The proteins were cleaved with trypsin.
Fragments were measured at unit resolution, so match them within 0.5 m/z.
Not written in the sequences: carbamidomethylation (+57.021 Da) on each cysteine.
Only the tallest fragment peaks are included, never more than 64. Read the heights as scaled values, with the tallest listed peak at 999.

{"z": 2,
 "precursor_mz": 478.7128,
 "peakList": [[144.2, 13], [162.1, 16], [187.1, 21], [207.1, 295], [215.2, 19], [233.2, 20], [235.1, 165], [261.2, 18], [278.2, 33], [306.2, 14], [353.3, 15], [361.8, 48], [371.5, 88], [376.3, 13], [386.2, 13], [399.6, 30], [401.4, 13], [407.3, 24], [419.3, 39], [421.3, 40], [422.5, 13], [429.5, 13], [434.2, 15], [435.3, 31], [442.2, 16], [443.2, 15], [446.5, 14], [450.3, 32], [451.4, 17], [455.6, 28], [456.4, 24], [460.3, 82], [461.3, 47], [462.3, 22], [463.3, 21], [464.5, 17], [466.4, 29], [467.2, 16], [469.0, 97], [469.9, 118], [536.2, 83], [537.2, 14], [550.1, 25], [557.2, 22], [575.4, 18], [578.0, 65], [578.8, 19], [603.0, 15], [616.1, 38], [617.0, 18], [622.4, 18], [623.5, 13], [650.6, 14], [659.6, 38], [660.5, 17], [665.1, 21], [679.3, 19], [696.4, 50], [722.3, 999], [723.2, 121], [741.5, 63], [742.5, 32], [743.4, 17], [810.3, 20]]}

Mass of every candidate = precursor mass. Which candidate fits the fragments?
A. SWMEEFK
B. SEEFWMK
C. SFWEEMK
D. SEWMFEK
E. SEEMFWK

SFWEEMK, candidate C. b and y ions matched in the spectrum: 2 for A, 6 for B, 11 for C, 2 for D and 3 for E.

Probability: 99%
Labelled peaks:
  207.1 a2
  235.1 b2
  278.2 y2
  361.8 y5^2+
  407.3 y3
  421.3 b3
  422.5 b3 iso1
  435.3 y6^2+
  469.9 prec-18^2+
  536.2 y4
  537.2 y4 iso1
  550.1 b4
  722.3 y5
  723.2 y5 iso1